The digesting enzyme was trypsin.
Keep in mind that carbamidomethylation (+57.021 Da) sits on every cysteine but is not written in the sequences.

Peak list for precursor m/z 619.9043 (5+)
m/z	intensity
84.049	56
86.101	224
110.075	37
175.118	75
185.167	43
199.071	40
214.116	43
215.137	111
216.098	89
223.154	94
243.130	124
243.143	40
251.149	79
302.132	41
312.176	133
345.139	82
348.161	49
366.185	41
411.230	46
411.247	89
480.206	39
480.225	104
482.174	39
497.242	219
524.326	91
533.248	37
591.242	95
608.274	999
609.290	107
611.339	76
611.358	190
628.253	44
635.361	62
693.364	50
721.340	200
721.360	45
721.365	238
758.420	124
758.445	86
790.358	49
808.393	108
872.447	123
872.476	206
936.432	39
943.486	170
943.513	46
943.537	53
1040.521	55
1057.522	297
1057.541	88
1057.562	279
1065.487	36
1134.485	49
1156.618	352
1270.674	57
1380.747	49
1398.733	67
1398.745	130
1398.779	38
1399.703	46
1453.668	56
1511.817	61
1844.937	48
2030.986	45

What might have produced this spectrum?
1. HIDNQISQESVDSMIEIVNANFSLVHR (prob. 99%)

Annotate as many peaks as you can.
608.27,b5
1156.62,y10
1057.56,y9
721.37,b6
872.48,y7
611.36,y5
312.18,y2
1398.75,y12
758.42,y6
808.39,b7
480.23,b4
591.24,b5-NH3
223.15,a2
524.33,y4
216.10,internal-SQ
411.25,y3
345.14,internal-SQE
251.15,b2
175.12,y1
635.36,y11(2+)
1511.82,y13
1453.67,b13
1040.52,y9-NH3
693.36,a6
1380.75,y12-H2O
348.16,b3-H2O
1844.94,y16
943.51,y8
214.12,internal-VN
302.13,internal-SVD
533.25,b9(2+)
1065.49,b9

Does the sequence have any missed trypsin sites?
It has none.

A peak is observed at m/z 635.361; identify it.
You are looking at y11(2+) at m/z 635.361, which corresponds to the last 11 residues (IVNANFSLVHR), charge 2+.

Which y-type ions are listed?
y1, y2, y3, y4, y5, y6, y7, y8, y9, y10, y11, y12, y13 and y16.

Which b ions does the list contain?
b2, b4, b5, b6, b7, b9 and b13.